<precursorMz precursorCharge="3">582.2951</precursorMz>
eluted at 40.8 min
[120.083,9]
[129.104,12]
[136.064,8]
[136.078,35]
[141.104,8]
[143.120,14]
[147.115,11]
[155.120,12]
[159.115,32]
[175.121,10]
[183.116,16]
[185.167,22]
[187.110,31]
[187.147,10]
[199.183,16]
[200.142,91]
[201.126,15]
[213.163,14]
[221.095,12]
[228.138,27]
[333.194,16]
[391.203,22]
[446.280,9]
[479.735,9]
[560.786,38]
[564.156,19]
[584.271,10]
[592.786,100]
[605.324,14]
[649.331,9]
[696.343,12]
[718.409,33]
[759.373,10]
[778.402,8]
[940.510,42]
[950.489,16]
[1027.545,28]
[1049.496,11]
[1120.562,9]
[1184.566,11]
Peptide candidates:
1) NLYGLPENM[Oxidation]NHITGR | 99%
PTMs: oxidation on M9
Formula: C74H117N23O24S
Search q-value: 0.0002
From protein: Ribonuclease R (rnr, A0A1D2JW07)
Observed mass: 1743.863 Da
Order not fixed by the main ion series: N1-L2, P6-E7, N8-H11, T13-G14
Ions assigned:
[120.083,9] ?
[129.104,12] ?
[136.064,8] ?
[136.078,35] Y immonium
[141.104,8] ?
[143.120,14] ?
[147.115,11] ?
[155.120,12] ?
[159.115,32] ?
[175.121,10] y1
[183.116,16] ?
[185.167,22] ?
[187.110,31] ?
[187.147,10] ?
[199.183,16] ?
[200.142,91] a2
[201.126,15] ?
[213.163,14] ?
[221.095,12] internal-YG
[228.138,27] b2
[333.194,16] y3
[391.203,22] b3
[446.280,9] y4
[479.735,9] y8(2+)
[560.786,38] y10-CH4SO(2+)
[564.156,19] ?
[584.271,10] y10-NH3(2+)
[592.786,100] y10(2+)
[605.324,14] ?
[649.331,9] y11(2+)
[696.343,12] ?
[718.409,33] ?
[759.373,10] y13(2+)
[778.402,8] ?
[940.510,42] ?
[950.489,16] ?
[1027.545,28] ?
[1049.496,11] ?
[1120.562,9] y10-CH4SO
[1184.566,11] y10

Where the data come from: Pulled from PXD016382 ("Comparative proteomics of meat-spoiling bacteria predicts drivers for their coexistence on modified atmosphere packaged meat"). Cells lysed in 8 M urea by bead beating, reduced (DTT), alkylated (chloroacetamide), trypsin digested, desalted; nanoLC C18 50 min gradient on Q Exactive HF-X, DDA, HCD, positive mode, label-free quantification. Conditions of this sample: material: bacterial cells; medium: meat simulation medium; time: exponential growth phase. Peptides were produced with trypsin as the protease. The instrument was Q Exactive HF-X, and the fragmentation method was HCD.